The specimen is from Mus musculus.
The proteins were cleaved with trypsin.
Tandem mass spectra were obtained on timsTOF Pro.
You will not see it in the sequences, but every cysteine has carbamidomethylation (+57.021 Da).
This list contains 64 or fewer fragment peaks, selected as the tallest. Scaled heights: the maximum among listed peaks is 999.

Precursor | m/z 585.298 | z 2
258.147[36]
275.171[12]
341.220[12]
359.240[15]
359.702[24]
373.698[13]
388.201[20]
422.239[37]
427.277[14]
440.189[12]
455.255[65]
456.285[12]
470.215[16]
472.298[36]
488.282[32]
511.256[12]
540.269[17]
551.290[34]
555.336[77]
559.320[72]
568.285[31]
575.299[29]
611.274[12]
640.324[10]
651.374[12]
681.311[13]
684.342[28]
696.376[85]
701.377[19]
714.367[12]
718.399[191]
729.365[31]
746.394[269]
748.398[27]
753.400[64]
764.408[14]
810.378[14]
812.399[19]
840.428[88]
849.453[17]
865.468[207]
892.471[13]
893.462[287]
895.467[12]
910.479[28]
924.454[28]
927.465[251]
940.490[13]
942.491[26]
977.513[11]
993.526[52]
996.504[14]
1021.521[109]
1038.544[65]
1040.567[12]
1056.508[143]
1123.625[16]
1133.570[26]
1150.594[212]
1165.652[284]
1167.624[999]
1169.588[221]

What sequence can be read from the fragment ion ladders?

The precursor appears at m/z 585.298 with charge 2+; its neutral mass is 1168.581 Da.

y-ion series, C-terminus onward, starting at 19.018 (water plus a proton):
y ion 359.240: +340.222 = a gap of unknown composition
y ion 488.282: +129.042 = E
y ion 559.320: +71.038 = A
y ion 696.376: +137.056 = H
y ion 753.400: +57.024 = G
y ion 840.428: +87.028 = S
y ion 927.465: +87.037 = S
y ion 1056.508: +129.043 = E
Step from the last y ion to MH+: 113.08 = L/I

Reading, N- to C-terminus: LESSGHAE<gap 340.222> (unresolved stretches are given as masses). Each L may be isoleucine.

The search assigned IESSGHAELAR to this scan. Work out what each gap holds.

The gap of 340.222 is LAR, calculated 340.222.
Calculated mass 1168.584 Da; observed 1168.581 Da.

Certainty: firm
Identified fragments: 359.240 -> y3; 488.282 -> y4; 559.320 -> y5; 611.274 -> b6; 696.376 -> y6; 753.400 -> y7; 840.428 -> y8; 927.465 -> y9; 1056.508 -> y10; 1169.588 -> precursor